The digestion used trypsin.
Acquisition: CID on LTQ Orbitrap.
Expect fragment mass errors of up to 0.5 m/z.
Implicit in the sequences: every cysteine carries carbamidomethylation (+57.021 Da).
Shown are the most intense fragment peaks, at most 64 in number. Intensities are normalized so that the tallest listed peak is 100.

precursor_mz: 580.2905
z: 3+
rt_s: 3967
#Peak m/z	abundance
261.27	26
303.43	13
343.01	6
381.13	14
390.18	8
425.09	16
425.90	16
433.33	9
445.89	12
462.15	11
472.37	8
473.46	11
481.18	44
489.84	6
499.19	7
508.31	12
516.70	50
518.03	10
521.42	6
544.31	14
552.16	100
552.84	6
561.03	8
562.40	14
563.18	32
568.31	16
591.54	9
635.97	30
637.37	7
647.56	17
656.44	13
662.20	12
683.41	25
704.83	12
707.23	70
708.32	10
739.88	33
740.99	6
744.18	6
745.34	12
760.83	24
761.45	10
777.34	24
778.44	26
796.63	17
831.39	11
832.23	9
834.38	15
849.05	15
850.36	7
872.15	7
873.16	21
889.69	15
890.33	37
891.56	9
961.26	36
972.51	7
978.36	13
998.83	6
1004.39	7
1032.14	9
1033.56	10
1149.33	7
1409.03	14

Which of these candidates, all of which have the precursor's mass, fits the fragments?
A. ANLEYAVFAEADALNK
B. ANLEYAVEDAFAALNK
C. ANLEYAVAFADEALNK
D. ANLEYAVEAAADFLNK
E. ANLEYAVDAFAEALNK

Answer D: ANLEYAVEAAADFLNK. Matched b and y ions by option: 12 for A, 13 for B, 12 for C, 19 for D and 9 for E.

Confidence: 99%
Marked peaks: 552.16 b11++, 707.23 y6, 516.70 b10++, 481.18 b9++, 890.33 b8, 961.26 b9, 739.88 b14++, 563.18 a5, 635.97 y5, 261.27 y4++ or y2, 778.44 y7, 683.41 b13++, 777.34 y14++, 796.63 b15++, 425.09 y8++, 834.38 y15++, 978.36 y9, 656.44 y12++, 445.89 b8++, 662.20 b6, 708.32 y6 13C, 472.37 b9-H2O++, 872.15 b8-H2O, 744.18 b7-NH3, 489.84 y9++, 521.42 y4